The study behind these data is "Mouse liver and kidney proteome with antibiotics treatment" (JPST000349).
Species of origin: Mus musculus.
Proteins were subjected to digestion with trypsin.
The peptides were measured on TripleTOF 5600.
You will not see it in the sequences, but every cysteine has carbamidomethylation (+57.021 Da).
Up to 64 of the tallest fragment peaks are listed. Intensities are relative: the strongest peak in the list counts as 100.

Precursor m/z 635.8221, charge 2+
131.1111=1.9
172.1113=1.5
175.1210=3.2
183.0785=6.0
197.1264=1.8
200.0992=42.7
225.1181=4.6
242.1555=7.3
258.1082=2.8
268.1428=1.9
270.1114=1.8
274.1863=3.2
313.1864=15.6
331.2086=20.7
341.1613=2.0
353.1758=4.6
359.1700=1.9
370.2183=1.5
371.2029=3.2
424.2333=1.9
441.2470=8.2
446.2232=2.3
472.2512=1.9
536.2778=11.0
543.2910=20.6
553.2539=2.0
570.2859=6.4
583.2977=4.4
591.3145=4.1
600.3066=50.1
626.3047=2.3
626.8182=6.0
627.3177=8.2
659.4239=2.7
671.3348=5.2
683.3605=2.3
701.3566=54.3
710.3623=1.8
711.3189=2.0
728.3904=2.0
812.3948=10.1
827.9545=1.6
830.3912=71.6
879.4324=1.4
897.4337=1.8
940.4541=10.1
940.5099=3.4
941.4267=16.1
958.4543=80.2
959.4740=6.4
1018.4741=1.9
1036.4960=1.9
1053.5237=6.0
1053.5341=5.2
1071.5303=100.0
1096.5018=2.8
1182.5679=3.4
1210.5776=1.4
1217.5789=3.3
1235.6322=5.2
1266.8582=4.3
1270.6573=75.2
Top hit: AQLQETGPDGVR
Estimated probability: 99%
Not ruled out: none found
Mods: none
Monoisotopic mass: 1269.6313 Da
Precursor error: -1.3 ppm
Matched intensity: 77%
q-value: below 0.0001
Measured neutral mass: 1269.630 Da
Order taken from the database: A1-Q2, P8-D9
Assignments: 1071.5303 [y(10)]; 958.4543 [y(9)]; 830.3912 [y(8)]; 701.3566 [y(7)]; 600.3066 [y(6)]; 200.0992 [b(2)]; 331.2086 [y(3)]; 543.2910 [y(5)]; 941.4267 [y(9)-17]; 313.1864 [b(3)]; 536.2778 [y(10)^2]; 812.3948 [y(8)-18]; 940.4541 [b(9)]; 441.2470 [b(4)]; 627.3177 [parent-17^2]; 570.2859 [b(5)]; 626.8182 [parent-18^2]; 183.0785 [b(2)-17]; 1053.5341 [y(10)-18]; 671.3348 [b(6)]; 1182.5679 [y(11)-17]; 274.1863 [y(2)]; 175.1210 [y(1)]; 258.1082 [QE internal]; 683.3605 [y(7)-18]; 553.2539 [b(5)-17]; 711.3189 [b(7)-17]; 172.1113 [a(2)]